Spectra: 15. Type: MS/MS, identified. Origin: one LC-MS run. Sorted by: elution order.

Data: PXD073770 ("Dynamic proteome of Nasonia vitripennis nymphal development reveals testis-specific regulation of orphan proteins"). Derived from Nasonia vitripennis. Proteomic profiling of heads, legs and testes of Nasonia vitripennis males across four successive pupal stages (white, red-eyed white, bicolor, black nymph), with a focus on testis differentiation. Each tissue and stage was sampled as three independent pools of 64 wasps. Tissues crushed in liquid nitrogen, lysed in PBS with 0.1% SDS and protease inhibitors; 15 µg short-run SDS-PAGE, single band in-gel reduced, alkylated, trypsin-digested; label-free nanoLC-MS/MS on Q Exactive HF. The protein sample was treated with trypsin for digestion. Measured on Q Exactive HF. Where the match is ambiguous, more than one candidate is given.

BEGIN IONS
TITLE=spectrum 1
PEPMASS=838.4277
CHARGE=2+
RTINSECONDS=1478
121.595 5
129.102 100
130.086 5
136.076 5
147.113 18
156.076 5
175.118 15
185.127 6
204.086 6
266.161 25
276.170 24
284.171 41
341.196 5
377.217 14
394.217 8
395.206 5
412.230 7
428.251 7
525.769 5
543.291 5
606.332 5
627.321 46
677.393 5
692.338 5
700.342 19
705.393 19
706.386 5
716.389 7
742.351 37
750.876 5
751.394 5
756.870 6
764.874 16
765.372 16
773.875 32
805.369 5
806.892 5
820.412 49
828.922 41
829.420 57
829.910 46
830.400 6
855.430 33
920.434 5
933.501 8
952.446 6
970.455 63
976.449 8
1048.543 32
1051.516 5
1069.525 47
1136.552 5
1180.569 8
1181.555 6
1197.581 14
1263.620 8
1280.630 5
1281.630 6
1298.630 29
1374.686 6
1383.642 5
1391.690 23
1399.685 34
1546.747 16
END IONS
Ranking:
#1 KFTTQVDIDSQQHK picked at isotope +1	0.99
Molecular formula: C72H115N21O25
Ion assignments: 147.113 y1+, 284.171 y2+, 412.230 y3+, 627.321 y5+, 742.351 y6+, 855.430 y7+, 970.455 y8+, 1069.525 y9+, 1197.581 y10+, 1298.630 y11+, 1399.685 y12+, 700.342 y12++, 1546.747 y13+, 773.875 y13++, 276.170 b2+, 377.217 b3+, 705.393 b6+, 820.412 b7+, 933.501 b8+, 1263.620 b11+, 1391.690 b12+, 764.874 b13++, 129.102 y1-H2O+, 130.086 y1-NH3+, 266.161 y2-H2O+, 394.217 y3-H2O+, 395.206 y3-NH3+, 952.446 y8-H2O+, 1051.516 y9-H2O+, 1180.569 y10-NH3+, 1280.630 y11-H2O+, 765.372 y13-NH3++, 677.393 a6+, 828.922 precursor-H2O++, 829.420 precursor-NH3++, 1281.630 y11-H2O+ M+1

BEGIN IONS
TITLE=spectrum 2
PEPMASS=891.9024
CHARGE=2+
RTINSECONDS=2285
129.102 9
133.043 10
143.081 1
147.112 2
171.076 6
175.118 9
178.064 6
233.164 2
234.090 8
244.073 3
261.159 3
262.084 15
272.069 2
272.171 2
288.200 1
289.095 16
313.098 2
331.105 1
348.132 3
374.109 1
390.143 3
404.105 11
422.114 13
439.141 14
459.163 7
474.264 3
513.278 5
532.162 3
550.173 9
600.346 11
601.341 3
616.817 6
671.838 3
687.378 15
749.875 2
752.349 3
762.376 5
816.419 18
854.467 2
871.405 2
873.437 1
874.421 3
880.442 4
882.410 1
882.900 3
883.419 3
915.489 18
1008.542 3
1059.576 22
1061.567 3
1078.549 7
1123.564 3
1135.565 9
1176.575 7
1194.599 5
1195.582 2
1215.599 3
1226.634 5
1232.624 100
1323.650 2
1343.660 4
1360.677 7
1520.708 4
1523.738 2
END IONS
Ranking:
#1 C[Carbamidomethyl]TC[Carbamidomethyl]QPGYVESPNTIR picked at isotope +1	0.99
Molecular formula: C73H116N22O26S2
Ion assignments: 175.118 y1+, 288.200 y2+, 600.346 y5+, 687.378 y6+, 816.419 y7+, 915.489 y8+, 1078.549 y9+, 1135.565 y10+, 1232.624 y11+, 616.817 y11++, 1360.677 y12+, 1520.708 y13+, 262.084 b2+, 422.114 b3+, 550.173 b4+, 1215.599 y11-NH3+, 1343.660 y12-NH3+, 671.838 y12-H2O++, 752.349 y13-NH3++, 244.073 b2-H2O+, 404.105 b3-H2O+, 532.162 b4-H2O+, 133.043 a1+, 234.090 a2+, 289.095 int(C[Carbamidomethyl]Q), 390.143 int(TC[Carbamidomethyl]Q)

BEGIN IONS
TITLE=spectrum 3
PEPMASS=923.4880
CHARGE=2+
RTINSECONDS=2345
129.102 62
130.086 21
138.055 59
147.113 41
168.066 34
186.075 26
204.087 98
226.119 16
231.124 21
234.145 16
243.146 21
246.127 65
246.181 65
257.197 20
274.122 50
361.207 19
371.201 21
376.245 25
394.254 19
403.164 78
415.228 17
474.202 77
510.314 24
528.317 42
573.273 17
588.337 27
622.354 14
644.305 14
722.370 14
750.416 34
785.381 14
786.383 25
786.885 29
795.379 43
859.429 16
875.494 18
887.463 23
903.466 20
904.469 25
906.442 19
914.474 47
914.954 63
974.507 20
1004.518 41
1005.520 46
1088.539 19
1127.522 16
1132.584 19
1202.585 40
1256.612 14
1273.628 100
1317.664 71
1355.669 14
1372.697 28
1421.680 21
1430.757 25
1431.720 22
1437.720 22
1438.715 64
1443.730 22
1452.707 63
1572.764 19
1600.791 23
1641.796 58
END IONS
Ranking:
#1 ATNKLGQEQSSINLDVK picked at isotope +1	0.98
Molecular formula: C77H133N23O29
Ion assignments: 147.113 y1+, 246.181 y2+, 361.207 y3+, 588.337 y5+, 875.494 y8+, 1132.584 y10+, 1317.664 y12+, 1430.757 y13+, 887.463 y16++, 415.228 b4+, 528.317 b5+, 129.102 y1-H2O+, 130.086 y1-NH3+, 1127.522 b11-NH3+, 914.474 precursor-NH3++

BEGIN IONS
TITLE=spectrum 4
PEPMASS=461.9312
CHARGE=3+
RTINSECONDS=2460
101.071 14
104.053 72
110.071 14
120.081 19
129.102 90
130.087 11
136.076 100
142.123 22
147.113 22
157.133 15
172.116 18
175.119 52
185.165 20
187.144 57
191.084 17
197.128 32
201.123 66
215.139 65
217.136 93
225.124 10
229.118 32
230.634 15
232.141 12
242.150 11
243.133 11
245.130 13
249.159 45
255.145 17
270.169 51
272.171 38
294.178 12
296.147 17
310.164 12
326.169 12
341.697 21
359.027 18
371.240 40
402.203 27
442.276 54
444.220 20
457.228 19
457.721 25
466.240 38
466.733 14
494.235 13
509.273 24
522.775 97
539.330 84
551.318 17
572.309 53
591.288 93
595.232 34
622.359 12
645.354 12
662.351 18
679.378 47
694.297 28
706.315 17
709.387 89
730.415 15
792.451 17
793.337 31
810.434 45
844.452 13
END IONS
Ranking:
#1 YLKPLDNPAVPR picked at isotope +1	0.99
Molecular formula: C64H103N17O17
Ion assignments: 175.119 y1+, 272.171 y2+, 371.240 y3+, 442.276 y4+, 539.330 y5+, 270.169 y5++, 730.415 b6+, 844.452 b7+, 255.145 y2-NH3+, 249.159 a2+, 326.169 int(PLD), 136.076 immonium Y

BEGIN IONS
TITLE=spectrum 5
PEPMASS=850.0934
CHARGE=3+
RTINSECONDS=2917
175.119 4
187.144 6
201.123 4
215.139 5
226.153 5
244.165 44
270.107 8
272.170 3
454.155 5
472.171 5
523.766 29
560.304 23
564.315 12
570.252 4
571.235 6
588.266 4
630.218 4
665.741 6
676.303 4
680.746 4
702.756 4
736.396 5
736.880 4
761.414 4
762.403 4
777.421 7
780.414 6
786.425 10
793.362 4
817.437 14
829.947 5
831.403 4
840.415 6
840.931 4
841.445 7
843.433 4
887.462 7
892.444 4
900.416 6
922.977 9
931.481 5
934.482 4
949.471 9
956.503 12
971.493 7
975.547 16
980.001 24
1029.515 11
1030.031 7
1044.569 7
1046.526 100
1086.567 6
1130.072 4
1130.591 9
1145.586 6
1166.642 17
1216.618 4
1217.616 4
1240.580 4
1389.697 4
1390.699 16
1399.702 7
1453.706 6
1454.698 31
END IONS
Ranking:
#1 GTESNVNADVAANHPLPEGIPNTTK picked at isotope +2	0.90
Molecular formula: C107H172N32O40
Ion assignments: 560.304 y5+, 956.503 y9+, 1166.642 y11+, 780.414 y15++, 829.947 y16++, 887.462 y17++, 922.977 y18++, 980.001 y19++, 1086.567 y21++, 1130.072 y22++, 588.266 b6+, 841.445 y8-H2O+, 971.493 y19-NH3++, 270.107 b3-H2O+, 472.171 b5-NH3+, 570.252 b6-H2O+, 571.235 b6-NH3+, 900.416 b18-NH3++

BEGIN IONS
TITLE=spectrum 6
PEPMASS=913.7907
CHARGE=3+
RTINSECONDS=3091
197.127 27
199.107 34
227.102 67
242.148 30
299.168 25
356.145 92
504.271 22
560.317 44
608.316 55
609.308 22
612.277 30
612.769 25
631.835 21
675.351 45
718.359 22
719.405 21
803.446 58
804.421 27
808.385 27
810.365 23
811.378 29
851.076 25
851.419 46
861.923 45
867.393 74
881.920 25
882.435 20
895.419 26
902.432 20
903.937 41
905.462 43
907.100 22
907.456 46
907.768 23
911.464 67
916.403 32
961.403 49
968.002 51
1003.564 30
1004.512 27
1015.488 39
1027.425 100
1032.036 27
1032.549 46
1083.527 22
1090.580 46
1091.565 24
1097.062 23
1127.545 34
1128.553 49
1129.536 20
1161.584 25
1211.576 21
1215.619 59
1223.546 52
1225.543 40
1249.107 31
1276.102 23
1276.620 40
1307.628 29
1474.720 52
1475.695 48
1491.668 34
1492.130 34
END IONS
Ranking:
#1 SVEDDEKIVTTEETASSLKDGTVGAR picked at isotope +2	0.90
Molecular formula: C112H189N31O48
Ion assignments: 560.317 y6+, 675.351 y7+, 803.446 y8+, 1003.564 y10+, 1090.580 y11+, 631.835 y13++, 861.923 y17++, 911.464 y18++, 968.002 y19++, 1032.036 y20++, 1276.102 y24++, 1015.488 b9+, 609.308 b11++, 1475.695 b13+, 907.100 precursor-H2O+++, 907.456 precursor-NH3+++

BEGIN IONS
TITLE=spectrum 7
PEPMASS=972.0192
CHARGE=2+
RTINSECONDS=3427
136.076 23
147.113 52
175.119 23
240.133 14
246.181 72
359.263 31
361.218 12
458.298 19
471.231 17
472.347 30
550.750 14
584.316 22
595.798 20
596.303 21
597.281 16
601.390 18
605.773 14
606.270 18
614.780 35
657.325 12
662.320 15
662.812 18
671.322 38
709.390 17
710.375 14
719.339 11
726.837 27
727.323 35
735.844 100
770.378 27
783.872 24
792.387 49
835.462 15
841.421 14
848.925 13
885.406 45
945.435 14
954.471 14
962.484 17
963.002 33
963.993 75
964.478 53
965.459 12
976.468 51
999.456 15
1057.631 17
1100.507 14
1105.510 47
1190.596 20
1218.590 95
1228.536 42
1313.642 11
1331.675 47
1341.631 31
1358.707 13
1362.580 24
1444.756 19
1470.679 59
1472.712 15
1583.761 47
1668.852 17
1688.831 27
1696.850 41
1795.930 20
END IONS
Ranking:
#1 ARNELGEDNTQIELIVK picked at isotope +1	0.99
Molecular formula: C82H140N24O30
Ion assignments: 147.113 y1+, 246.181 y2+, 359.263 y3+, 472.347 y4+, 601.390 y5+, 1057.631 y9+, 1358.707 y12+, 471.231 b4+, 584.316 b5+, 770.378 b7+, 885.406 b8+, 999.456 b9+, 1100.507 b10+, 550.750 b10++, 1228.536 b11+, 614.780 b11++, 1341.631 b12+, 671.322 b12++, 1470.679 b13+, 735.844 b13++, 1583.761 b14+, 792.387 b14++, 1696.850 b15+, 848.925 b15++, 1795.930 b16+, 605.773 b11-H2O++, 606.270 b11-NH3++, 662.320 b12-H2O++, 662.812 b12-NH3++, 726.837 b13-H2O++, 727.323 b13-NH3++, 783.872 b14-NH3++, 1313.642 a12+, 1668.852 a15+, 963.002 precursor-NH3++

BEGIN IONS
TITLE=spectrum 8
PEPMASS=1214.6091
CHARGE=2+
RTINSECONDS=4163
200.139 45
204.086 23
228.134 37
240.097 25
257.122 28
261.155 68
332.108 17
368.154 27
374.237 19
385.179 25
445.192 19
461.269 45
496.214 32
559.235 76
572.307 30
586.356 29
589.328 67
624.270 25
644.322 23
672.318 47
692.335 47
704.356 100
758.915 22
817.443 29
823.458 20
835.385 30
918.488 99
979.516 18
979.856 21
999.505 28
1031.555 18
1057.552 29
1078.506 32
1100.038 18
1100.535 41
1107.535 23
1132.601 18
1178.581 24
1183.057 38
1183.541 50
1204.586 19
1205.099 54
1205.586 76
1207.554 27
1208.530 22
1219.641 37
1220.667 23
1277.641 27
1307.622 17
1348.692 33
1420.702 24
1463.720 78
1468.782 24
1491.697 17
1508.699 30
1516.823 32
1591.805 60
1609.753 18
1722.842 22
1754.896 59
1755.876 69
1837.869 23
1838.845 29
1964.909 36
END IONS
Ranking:
#1 NISDEIYKDESTITIDQSINK picked at isotope +2	0.99
Molecular formula: C103H168N26O41
Ion assignments: 261.155 y2+, 374.237 y3+, 461.269 y4+, 589.328 y5+, 704.356 y6+, 817.443 y7+, 918.488 y8+, 1031.555 y9+, 1132.601 y10+, 1219.641 y11+, 1348.692 y12+, 1463.720 y13+, 1591.805 y14+, 1754.896 y15+, 1100.038 y19++, 228.134 b2+, 559.235 b5+, 672.318 b6+, 835.385 b7+, 1078.506 b9+, 1207.554 b10+, 1508.699 b13+, 1609.753 b14+, 1722.842 b15+, 1837.869 b16+, 572.307 y5-NH3+, 1491.697 b13-NH3+, 200.139 a2+, 644.322 a6+, 1204.586 precursor-H2O++, 1205.099 precursor-NH3++, 332.108 int(SDE), 445.192 int(ISDE), 1100.535 y19++ M+1

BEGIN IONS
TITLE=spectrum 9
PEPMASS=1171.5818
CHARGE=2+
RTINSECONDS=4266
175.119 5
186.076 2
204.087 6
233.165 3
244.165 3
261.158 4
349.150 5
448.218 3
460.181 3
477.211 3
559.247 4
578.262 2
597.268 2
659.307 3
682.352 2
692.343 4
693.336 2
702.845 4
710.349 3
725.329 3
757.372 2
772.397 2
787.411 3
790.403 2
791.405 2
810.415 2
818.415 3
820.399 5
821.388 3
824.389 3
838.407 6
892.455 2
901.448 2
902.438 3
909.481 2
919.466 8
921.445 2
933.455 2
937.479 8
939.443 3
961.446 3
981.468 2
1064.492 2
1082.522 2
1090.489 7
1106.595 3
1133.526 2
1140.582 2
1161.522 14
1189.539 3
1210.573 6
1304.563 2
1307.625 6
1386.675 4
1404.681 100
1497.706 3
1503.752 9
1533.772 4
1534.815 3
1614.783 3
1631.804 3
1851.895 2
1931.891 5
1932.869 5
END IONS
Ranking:
#1 LFTQGYQVPPGATYTC[Carbamidomethyl]IEAPK picked at isotope +1	0.99
Molecular formula: C107H161N25O32S
Ion assignments: 244.165 y2+, 818.415 y7+, 981.468 y8+, 1082.522 y9+, 1210.573 y11+, 1307.625 y12+, 1404.681 y13+, 702.845 y13++, 1503.752 y14+, 1631.804 y15+, 1851.895 y17+, 261.158 b2+, 710.349 b6+, 838.407 b7+, 937.479 b8+, 1386.675 y13-H2O+, 1614.783 y15-NH3+, 692.343 b6-H2O+, 820.399 b7-H2O+, 821.388 b7-NH3+, 919.466 b8-H2O+, 233.165 a2+, 682.352 a6+, 810.415 a7+, 909.481 a8+, 349.150 int(QGY), 448.218 int(GYQV), 477.211 int(QGYQ)

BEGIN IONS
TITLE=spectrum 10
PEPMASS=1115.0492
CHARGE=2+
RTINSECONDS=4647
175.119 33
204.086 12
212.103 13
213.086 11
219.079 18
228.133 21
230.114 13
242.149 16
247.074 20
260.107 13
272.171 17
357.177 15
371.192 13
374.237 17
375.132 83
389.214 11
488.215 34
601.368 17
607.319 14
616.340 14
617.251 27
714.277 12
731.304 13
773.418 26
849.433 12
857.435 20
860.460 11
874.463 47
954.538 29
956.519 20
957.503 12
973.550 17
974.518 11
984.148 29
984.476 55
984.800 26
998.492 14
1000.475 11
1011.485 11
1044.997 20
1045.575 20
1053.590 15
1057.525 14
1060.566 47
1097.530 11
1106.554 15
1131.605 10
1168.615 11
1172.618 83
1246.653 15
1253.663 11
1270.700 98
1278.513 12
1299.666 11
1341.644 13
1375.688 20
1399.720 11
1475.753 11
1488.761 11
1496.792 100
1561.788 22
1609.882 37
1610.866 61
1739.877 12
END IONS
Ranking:
#1 DMQLENPEPISVTGDNINIK picked at isotope +2	0.99
Molecular formula: C94H155N25O35S
Ion assignments: 374.237 y3+, 601.368 y5+, 773.418 y7+, 874.463 y8+, 973.550 y9+, 1060.566 y10+, 1270.700 y12+, 1399.720 y13+, 1496.792 y14+, 1610.866 y15+, 1739.877 y16+, 247.074 b2+, 375.132 b3+, 488.215 b4+, 617.251 b5+, 731.304 b6+, 857.435 y8-NH3+, 956.519 y9-NH3+, 1253.663 y12-NH3+, 714.277 b6-NH3+, 219.079 a2+, 212.103 int(NP), 228.133 int(NI), 242.149 int(QL), 260.107 int(MQ), 357.177 int(LEN), 371.192 int(QLE)

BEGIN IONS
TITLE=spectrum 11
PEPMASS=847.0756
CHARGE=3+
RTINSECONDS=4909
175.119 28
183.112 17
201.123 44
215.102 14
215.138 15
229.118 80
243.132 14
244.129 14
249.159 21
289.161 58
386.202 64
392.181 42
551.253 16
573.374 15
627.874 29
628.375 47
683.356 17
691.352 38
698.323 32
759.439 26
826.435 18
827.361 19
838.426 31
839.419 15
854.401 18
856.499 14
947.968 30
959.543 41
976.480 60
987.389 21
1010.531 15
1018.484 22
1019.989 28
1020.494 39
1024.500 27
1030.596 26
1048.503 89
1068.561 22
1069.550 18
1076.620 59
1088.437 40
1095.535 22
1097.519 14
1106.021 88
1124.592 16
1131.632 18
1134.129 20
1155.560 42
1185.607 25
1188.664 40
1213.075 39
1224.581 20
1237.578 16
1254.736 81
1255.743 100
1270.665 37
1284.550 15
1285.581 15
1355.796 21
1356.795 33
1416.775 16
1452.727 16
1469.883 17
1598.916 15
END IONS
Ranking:
#1 IDVDGSGPLRPFPVTC[Carbamidomethyl]EFFDGGR picked at isotope +1	0.99
Molecular formula: C113H168N30O35S
Ion assignments: 175.119 y1+, 289.161 y3+, 551.253 y5+, 698.323 y6+, 827.361 y7+, 987.389 y8+, 1088.437 y9+, 1284.550 y11+, 947.968 y16++, 976.480 y17++, 1019.989 y18++, 1048.503 y19++, 1106.021 y20++, 1155.560 y21++, 1213.075 y22++, 229.118 b2+, 1010.531 b10+, 1097.519 y20-NH3++, 201.123 a2+, 1020.494 y18++ M+1

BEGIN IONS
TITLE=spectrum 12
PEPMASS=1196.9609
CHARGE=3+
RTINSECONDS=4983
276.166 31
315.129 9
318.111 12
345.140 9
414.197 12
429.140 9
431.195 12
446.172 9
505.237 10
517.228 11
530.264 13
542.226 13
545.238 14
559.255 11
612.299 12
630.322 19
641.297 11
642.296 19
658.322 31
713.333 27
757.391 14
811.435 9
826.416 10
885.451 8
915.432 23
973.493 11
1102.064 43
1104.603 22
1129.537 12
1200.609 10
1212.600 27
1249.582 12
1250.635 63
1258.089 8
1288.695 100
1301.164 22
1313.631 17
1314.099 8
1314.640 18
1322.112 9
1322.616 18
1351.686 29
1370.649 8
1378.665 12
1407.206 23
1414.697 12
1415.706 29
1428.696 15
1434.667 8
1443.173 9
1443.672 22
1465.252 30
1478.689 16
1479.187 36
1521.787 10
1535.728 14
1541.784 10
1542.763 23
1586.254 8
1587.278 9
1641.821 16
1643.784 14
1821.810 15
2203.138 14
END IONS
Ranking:
#1 VQGEMIVQTTPTVPTFSGRPGDPSPPVFEQIFK picked at isotope +2	0.90
Molecular formula: C163H252N40O49S
Ion assignments: 811.435 y6+, 1104.603 y9+, 1288.695 y11+, 2203.138 y20+, 1102.064 y20++, 1250.635 y23++, 1301.164 y24++, 1351.686 y25++, 1415.706 y26++, 1465.252 y27++, 1521.787 y28++, 414.197 b4+, 545.238 b5+, 658.322 b6+, 757.391 b7+, 885.451 b8+, 1407.206 y26-NH3++, 641.297 b6-NH3+, 630.322 a6+, 315.129 int(QGE), 318.111 int(GEM), 431.195 int(GEMI), 446.172 int(QGEM), 642.296 b6-NH3+ M+1

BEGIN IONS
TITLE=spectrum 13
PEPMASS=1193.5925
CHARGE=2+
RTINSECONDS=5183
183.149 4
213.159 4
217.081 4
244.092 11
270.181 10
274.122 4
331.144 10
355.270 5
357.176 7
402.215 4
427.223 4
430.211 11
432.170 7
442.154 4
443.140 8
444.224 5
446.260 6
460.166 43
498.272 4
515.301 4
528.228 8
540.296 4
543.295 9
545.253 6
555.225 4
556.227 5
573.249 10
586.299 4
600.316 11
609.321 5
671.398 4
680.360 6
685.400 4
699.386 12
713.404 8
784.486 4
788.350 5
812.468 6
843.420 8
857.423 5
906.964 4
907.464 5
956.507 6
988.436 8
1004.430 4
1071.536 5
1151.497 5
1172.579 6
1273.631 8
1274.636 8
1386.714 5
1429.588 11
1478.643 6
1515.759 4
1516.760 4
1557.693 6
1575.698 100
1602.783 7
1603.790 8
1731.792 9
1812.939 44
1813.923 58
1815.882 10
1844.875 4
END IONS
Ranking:
#1 TDNEIPLSELTTDIYAYGIEK picked at isotope +1	0.99
Molecular formula: C106H165N23O39
Ion assignments: 446.260 y4+, 609.321 y5+, 680.360 y6+, 843.420 y7+, 956.507 y8+, 1071.536 y9+, 1172.579 y10+, 1273.631 y11+, 1386.714 y12+, 1515.759 y13+, 1602.783 y14+, 1812.939 y16+, 906.964 y16++, 217.081 b2+, 460.166 b4+, 573.249 b5+, 442.154 b4-H2O+, 443.140 b4-NH3+, 556.227 b5-NH3+, 432.170 a4+, 545.253 a5+, 357.176 int(NEI), 907.464 y16++ M+1, 1274.636 y11+ M+1, 1516.760 y13+ M+1, 1603.790 y14+ M+1

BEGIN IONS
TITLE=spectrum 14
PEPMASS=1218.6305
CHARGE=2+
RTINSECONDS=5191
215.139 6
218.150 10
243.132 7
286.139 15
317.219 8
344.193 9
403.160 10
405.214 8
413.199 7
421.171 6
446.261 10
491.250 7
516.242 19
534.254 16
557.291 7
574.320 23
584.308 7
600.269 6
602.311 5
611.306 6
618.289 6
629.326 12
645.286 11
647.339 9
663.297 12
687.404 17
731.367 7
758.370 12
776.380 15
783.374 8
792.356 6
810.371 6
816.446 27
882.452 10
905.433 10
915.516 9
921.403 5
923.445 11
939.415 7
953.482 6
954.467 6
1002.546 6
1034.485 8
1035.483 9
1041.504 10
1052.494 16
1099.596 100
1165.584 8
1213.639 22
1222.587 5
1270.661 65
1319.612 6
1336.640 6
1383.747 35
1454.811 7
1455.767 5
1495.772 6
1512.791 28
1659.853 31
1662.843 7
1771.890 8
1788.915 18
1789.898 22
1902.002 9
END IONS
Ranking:
#1 LGDFTLEFELGNPSVEIQEVAK picked at isotope +1	0.99
Molecular formula: C110H171N25O37
Ion assignments: 218.150 y2+, 317.219 y3+, 446.261 y4+, 574.320 y5+, 687.404 y6+, 816.446 y7+, 915.516 y8+, 1002.546 y9+, 1099.596 y10+, 1213.639 y11+, 1270.661 y12+, 1383.747 y13+, 1512.791 y14+, 1659.853 y15+, 1788.915 y16+, 1902.002 y17+, 286.139 b3+, 534.254 b5+, 647.339 b6+, 776.380 b7+, 923.445 b8+, 1052.494 b9+, 1165.584 b10+, 1222.587 b11+, 1336.640 b12+, 557.291 y5-NH3+, 1495.772 y14-NH3+, 1771.890 y16-NH3+, 516.242 b5-H2O+, 629.326 b6-H2O+, 758.370 b7-H2O+, 905.433 b8-H2O+, 1034.485 b9-H2O+, 1319.612 b12-NH3+, 215.139 int(TL), 243.132 int(LE), 421.171 int(GDFT), 491.250 int(FTLE), 1035.483 b9-H2O+ M+1

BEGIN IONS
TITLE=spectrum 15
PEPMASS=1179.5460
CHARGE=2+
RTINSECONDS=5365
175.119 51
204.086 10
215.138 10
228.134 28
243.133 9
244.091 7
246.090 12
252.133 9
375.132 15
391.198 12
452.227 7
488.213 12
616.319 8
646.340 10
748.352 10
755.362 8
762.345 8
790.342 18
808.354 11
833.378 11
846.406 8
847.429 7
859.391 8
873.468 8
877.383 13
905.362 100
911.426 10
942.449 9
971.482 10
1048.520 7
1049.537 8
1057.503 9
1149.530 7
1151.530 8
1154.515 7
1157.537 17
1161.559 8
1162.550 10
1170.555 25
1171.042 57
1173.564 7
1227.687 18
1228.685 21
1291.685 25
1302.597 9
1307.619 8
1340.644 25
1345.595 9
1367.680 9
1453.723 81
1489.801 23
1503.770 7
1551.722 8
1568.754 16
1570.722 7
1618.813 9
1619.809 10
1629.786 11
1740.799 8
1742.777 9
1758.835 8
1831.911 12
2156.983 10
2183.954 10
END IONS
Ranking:
#1 LNYFTEDIGLNNYYFFFR + a sodium ion in place of a proton (+21.982 Da) (site open)	0.90
Ion assignments: 175.119 y1+, 616.319 y4+, 942.449 y6+, 1340.644 y10+, 1453.723 y11+, 1568.754 y12+, 228.134 b2+, 391.198 b3+, 790.342 b6+, 905.362 b7+, 1302.597 b11+, 1742.777 b14+, 2183.954 b17+, 452.227 y3-NH3+, 1551.722 y12-NH3+, 762.345 a6+, 1171.042 precursor-NH3++